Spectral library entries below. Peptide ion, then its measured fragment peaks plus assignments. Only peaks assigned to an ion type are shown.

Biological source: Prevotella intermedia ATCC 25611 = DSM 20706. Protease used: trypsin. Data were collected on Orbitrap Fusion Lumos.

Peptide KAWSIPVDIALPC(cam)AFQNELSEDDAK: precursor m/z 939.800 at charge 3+
120.08 42 Imm-F
129.10 27 y1-H2O
147.11 19 y1
218.15 26 y2
230.10 18 internal-PC(cam)-CO
258.09 45 internal-PC(cam)
312.16 43 internal-PVD
329.13 45 internal-PC(cam)A
333.18 16 y3
448.20 30 y4
476.20 17 internal-PC(cam)AF
496.28 26 internal-PVDIA
568.33 26 b5-H2O
586.34 74 b5
604.26 16 internal-PC(cam)AFQ
609.36 16 internal-PVDIAL
664.28 54 y6
777.37 29 y7
812.35 40 y14²⁺
897.48 100 b8
906.41 21 y8
1010.57 22 b9
1020.45 42 y9
1081.60 58 b10
1131.49 20 y10-NH3
1194.69 32 b11
1295.58 30 y11
1366.61 23 y12
1623.70 62 y14
Reliability: 99%

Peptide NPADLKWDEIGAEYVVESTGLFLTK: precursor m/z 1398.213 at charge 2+
129.10 26 y1-H2O
147.11 12 y1
212.10 25 b2
248.16 16 y2
265.13 11 b3-H2O
266.11 13 b3-NH3
283.14 11 b3
284.12 30 internal-PAD
361.24 14 y3
381.14 26 b4-NH3
397.21 17 internal-PADL
398.17 100 b4
483.26 21 a5
494.22 27 b5-NH3
508.31 36 y4
511.25 47 b5
525.30 13 internal-PADLK
639.35 16 b6
678.42 30 y6
720.34 19 b13²⁺
779.46 18 y7
801.88 15 b14²⁺
825.42 24 b7
866.50 40 y8
940.45 16 b8
995.54 34 y9
1069.50 14 b9
1094.61 38 y10
1182.58 19 b10
1193.67 13 y11
1356.74 22 y12
1485.78 15 y13
1556.82 11 y14
1613.84 49 y15
1726.92 12 y16
1970.99 16 y18
Reliability: 99%